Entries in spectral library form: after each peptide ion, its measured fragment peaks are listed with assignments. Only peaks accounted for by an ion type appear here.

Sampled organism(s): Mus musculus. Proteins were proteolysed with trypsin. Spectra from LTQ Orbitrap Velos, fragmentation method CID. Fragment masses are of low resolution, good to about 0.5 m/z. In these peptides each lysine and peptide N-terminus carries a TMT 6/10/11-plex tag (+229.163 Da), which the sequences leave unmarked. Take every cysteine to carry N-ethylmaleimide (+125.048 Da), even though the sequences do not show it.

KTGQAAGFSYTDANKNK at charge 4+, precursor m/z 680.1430
376.24(629) <y1>
437.31(2736) <b4++>
472.92(2417) <b5++>
490.36(773) <y2>
516.76(9514) <y5++>
536.87(2226) <b7++>
610.45(1983) <b8++>
625.06(1163) <y7++>
653.99(1935) <b9++>
658.64(1792) <y14+++>
671.51(1683) <b2-NH3 or y15-H2O+++>
706.37(1184) <y8++>
749.94(2929) <y9++>
786.02(892) <b11++>
823.37(1137) <y10++>
834.57(1279) <b12-H2O++>
843.59(10000) <b12++>
852.05(3951) <y11++>
887.31(1732) <y12++>
922.98(1564) <y13++>
1066.22(491) <y16++>
Estimated confidence: confident, 99%

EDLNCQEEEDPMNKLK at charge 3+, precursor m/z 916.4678
376.21(280) <y1>
474.27(294) <b2>
489.24(319) <y2>
594.99(10000) <y6++>
701.42(295) <b4>
781.32(272) <y9++>
894.36(509) <b12++>
960.50(269) <y4>
1130.11(599) <b14++>
1137.41(562) <y14++>
1186.60(1018) <b15++ or b7>
1188.58(591) <y6>
1559.52(4312) <b10>
1560.50(1659) <b10 13C>
Estimated confidence: confident, 99%